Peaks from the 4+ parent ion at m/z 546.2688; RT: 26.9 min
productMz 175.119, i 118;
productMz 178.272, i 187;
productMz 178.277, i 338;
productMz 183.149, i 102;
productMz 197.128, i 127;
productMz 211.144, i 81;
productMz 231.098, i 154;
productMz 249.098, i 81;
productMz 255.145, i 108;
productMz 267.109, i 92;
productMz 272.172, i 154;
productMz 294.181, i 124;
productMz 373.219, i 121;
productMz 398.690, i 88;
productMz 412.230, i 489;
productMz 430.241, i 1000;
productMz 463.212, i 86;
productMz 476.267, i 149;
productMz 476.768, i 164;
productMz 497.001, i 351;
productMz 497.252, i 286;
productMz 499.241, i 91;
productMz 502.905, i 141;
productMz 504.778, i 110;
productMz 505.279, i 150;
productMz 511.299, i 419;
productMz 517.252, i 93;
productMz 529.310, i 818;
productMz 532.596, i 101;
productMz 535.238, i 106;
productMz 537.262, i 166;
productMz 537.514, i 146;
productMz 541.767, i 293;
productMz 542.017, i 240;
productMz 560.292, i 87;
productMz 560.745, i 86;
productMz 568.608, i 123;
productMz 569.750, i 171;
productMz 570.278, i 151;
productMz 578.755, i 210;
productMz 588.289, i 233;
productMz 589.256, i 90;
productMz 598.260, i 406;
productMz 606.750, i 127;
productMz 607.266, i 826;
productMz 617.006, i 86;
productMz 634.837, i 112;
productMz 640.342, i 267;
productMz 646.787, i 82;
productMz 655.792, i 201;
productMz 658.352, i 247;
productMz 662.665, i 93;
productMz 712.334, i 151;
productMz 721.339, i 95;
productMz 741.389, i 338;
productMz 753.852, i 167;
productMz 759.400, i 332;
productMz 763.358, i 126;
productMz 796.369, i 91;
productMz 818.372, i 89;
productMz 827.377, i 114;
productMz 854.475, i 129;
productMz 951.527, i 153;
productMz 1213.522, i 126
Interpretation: EHLHAPE(-h2o)EGSSGPLTEVGTPR, probability 75%; else EHLHAPEE(-h2o)GSSGPLTEVGTPR, probability 10%; else something unlisted, probability 15%
The site of the modification is ambiguous.
Observed mass: 2181.046 Da
Peak labels, taking the likeliest candidate: y1 = 175.119 | int(PL-CO) = 183.149 | int(PL) = 211.144 | int(TE) = 231.098 | b2-H2O = 249.098 | y2-NH3 = 255.145 | b2 = 267.109 | y2 = 272.172 | y3 = 373.219 | b7++ = 398.690 | y4-H2O = 412.230 | y4 = 430.241 | b8++ = 463.212 | y9-H2O++ = 476.267 | y9-H2O++ M+1 = 476.768 | b4-H2O = 499.241 | y10-H2O++ = 504.778 | y5-H2O = 511.299 | b4 = 517.252 | y5 = 529.310 | b10++ = 535.238 | p-H2O++++ = 541.767 | p-NH3++++ = 542.017 | a5 = 560.292 | b11-H2O++ = 569.750 | b5-H2O = 570.278 | b11++ = 578.755 | b5 = 588.289 | b12-H2O++ = 598.260 | b12++ = 607.266 | y6-H2O = 640.342 | b13-H2O++ = 646.787 | b13++ = 655.792 | y6 = 658.352 | b14++ = 712.334 | y7-H2O = 741.389 | b15-H2O++ = 753.852 | y7 = 759.400 | b7 = 796.369 | b16-H2O++ = 818.372 | b16++ = 827.377 | y8-H2O = 854.475 | y9-H2O = 951.527 | b12 = 1213.522

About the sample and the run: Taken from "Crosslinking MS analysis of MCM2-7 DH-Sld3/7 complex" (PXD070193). This one is from Saccharomyces cerevisiae. Sample conditions: run type: fraction series; material: purified MCM2-7 double hexamer-Sld3/Sld7 protein complex; treatment: BS3 crosslinking; dose: 5 mM BS3; extract: tryptic peptides, size exclusion enriched crosslinked peptides; fraction: SEC fraction 8. Cleavage enzyme: trypsin. The peptides were measured on Orbitrap Fusion Lumos.